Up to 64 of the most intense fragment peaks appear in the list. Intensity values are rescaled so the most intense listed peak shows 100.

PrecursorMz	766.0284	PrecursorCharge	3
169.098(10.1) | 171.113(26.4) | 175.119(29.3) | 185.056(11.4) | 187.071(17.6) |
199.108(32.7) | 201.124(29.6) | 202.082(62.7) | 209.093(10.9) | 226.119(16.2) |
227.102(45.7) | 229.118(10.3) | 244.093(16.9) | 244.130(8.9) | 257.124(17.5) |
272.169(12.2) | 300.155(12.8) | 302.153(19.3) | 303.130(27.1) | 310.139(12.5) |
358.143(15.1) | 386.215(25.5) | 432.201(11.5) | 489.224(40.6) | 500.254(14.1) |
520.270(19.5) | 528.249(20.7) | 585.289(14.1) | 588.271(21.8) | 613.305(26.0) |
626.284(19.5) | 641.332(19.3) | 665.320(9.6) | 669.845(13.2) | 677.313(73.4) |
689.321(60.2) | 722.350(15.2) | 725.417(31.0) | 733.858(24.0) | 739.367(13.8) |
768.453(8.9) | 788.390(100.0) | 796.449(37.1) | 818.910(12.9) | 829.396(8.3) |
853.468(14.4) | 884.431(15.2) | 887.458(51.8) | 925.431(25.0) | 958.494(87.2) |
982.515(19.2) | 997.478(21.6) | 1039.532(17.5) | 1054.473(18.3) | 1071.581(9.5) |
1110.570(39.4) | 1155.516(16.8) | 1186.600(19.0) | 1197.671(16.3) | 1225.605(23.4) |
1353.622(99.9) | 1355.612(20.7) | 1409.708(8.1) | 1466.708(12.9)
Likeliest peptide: SNTPEMGLLPTTEGELHGPC[Carbamidomethyl]R, probability 99%
Mods: carbamidomethylation on C20
Calculated monoisotopic mass: 2295.0624 Da
Error: +0.4 ppm
Species: Myxococcus xanthus
Measured neutral mass: 2295.063 Da
Peak identities: 175.119 = y1 | 432.201 = y3 | 489.224 = y4 | 626.284 = y5 | 739.367 = y6 | 925.431 = y8 | 1054.473 = y9 | 1155.516 = y10 | 1353.622 = y12 | 677.313 = y12 2+ | 1466.708 = y13 | 733.858 = y13 2+ | 818.910 = y15 2+ | 884.431 = y16 2+ | 997.478 = y18 2+ | 665.320 = y18 3+ | 202.082 = b2 | 303.130 = b3 | 185.056 = b2-NH3 | 300.155 = PTT internal | 302.153 = MGL internal | 358.143 = PEM internal | 528.249 = PEMGL internal | 641.332 = PEMGLL internal
Looks chimeric with: RPLMGAVAGEGADLAVVTSDNPR, charge 3, m/z 766.06; its peaks: 386.215 = y3 | 588.271 = y5 | 689.321 = y6 | 725.417 = b7 | 788.390 = y7 | 796.449 = b8 | 853.468 = b9 | 887.458 = y8 | 958.494 = y9 | 982.515 = b10 | 1039.532 = b11 | 1071.581 = y10 | 1110.570 = b12 | 1186.600 = y11 | 1225.605 = b13

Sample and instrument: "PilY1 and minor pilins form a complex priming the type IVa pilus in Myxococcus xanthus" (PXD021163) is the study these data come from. This one is from Myxococcus xanthus DK 1622. The digest was prepared with trypsin. The mass spectrometer used for acquisition was Q Exactive.